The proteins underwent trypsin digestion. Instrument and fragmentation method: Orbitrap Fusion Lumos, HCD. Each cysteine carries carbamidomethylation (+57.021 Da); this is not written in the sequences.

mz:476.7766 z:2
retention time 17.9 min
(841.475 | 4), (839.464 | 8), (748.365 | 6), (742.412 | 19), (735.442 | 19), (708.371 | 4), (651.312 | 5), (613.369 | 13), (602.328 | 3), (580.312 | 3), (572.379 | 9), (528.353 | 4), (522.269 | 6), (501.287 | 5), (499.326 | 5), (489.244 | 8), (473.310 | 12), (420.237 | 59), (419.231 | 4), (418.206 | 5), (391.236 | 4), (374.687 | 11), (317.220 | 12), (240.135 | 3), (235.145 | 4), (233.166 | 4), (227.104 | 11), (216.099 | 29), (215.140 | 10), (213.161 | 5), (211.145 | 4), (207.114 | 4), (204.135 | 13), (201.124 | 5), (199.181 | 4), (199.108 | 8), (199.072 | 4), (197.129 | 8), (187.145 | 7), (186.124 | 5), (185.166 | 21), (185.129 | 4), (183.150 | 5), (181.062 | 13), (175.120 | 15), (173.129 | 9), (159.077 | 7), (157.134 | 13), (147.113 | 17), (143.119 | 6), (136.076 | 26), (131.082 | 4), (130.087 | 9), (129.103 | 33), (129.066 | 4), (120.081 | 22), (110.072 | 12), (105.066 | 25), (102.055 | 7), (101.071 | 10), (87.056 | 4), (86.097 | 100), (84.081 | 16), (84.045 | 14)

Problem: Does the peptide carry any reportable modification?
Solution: No modification to report.

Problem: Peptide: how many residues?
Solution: Residues: 9.

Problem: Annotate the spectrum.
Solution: y1+ +K at 147.11 | y6+ at 613.37 | y7+ +E at 742.41 | y8+ +P at 839.46 | y8++ at 420.24 | b2+ +IP at 211.15 | y1-H2O+ at 129.10 | y1-NH3+ at 130.09 | a2+ at 183.15 | imm. E-H2O at 84.05 | imm. K-NH3 at 84.08 | imm. L/I at 86.10 | imm. Q at 101.07 | imm. E at 102.06

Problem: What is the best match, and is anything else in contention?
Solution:
  IPEGPLAQK (prob. 98%)
Likely interfering peptide: SQYVGVIGK [z=2] - y2+ at 204.14 | b2+ at 216.10 | y3+ at 317.22 | y5+ at 473.31 | y6+ at 572.38 | y7+ at 735.44